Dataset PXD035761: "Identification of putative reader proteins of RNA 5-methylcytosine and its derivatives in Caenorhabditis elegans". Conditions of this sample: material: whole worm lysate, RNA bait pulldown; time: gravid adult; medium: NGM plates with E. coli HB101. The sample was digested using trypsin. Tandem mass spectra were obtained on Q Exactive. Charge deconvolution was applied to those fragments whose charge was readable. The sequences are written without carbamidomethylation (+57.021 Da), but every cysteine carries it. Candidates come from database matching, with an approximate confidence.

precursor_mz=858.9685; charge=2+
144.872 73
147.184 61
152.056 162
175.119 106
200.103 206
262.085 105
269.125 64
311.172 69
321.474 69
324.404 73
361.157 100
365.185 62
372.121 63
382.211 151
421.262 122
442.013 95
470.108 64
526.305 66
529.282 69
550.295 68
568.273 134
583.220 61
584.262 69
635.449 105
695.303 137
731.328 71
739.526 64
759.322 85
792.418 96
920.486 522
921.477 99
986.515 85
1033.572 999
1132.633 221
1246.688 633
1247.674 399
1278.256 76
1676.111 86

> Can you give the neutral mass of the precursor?
First m/z − 1.00728, then × 2: 1715.922 Da.

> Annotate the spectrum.
| m/z | ion |
|---|---|
| 175.119 | y1 |
| 421.262 | y3 |
| 550.295 | y4 |
| 792.418 | y6 |
| 920.486 | y7 |
| 1033.572 | y8 |
| 1132.633 | y9 |
| 1246.688 | y10 |
| 200.103 | b3 |
| 568.273 | b7-NH3 |

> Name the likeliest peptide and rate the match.
AGAASLNVLQELEFVR (very strong, 99%)